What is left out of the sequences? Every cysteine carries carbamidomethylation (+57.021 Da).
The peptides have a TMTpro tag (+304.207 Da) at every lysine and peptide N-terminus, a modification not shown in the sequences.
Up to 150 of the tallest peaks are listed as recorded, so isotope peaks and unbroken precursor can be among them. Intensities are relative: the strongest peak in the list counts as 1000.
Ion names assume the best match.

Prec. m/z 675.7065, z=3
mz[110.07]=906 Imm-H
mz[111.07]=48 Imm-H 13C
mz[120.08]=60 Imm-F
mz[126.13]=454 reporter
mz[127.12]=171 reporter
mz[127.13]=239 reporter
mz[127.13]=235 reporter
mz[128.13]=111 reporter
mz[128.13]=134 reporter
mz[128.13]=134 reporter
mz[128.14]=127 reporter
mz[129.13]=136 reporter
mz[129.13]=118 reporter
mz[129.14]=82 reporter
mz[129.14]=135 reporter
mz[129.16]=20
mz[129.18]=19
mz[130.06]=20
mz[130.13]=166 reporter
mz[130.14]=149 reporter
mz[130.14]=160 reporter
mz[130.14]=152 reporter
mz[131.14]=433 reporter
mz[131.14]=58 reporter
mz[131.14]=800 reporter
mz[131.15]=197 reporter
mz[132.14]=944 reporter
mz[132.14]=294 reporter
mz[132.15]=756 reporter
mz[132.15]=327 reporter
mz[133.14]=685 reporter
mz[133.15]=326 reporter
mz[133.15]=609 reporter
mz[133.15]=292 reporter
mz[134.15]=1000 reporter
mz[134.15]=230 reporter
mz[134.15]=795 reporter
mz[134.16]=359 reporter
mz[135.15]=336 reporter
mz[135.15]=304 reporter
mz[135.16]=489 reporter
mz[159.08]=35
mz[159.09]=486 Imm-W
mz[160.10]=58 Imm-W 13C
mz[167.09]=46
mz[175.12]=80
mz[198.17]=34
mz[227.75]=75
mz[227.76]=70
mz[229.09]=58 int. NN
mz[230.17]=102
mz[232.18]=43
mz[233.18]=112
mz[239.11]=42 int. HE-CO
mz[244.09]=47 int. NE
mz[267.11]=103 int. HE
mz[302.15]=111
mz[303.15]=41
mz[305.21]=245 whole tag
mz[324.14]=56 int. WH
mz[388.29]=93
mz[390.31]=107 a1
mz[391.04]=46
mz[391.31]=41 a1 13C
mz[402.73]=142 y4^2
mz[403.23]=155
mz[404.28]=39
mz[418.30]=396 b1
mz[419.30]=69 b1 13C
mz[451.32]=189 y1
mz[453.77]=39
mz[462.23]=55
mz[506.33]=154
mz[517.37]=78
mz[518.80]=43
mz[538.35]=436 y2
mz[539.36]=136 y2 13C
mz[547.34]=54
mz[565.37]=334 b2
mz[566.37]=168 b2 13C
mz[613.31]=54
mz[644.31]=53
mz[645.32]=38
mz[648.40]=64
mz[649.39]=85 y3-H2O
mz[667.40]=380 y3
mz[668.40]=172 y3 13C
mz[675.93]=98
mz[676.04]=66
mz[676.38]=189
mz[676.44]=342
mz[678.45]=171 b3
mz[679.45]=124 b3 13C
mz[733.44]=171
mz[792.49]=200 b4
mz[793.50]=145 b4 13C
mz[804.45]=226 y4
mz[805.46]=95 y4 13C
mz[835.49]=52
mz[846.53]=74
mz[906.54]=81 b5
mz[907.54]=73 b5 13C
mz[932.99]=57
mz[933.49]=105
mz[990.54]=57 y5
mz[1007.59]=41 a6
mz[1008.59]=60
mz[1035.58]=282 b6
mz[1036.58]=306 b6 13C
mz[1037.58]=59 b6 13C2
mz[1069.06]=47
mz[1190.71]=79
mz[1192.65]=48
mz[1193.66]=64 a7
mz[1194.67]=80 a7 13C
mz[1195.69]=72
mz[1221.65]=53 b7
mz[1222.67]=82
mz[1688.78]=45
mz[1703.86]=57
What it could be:
* IFINNEWHESK (secure, 99%)
PTMs: only the fixed ones
Chemical formula: C81[13C]14H143N19[15N]4O25
Precursor mass error: +0.0 ppm
Cleavages seen: 10 of 10
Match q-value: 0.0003
Protein: Retinaldehyde dehydrogenase 3 (ALDH1A3, P47895)
Species: Homo sapiens
Stretches of unproven order: none

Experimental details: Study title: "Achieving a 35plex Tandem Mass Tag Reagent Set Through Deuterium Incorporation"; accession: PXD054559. Species: Homo sapiens. Recorded for this sample: material: cells. Enzymatic digestion was performed using trypsin. Frag. method: HCD.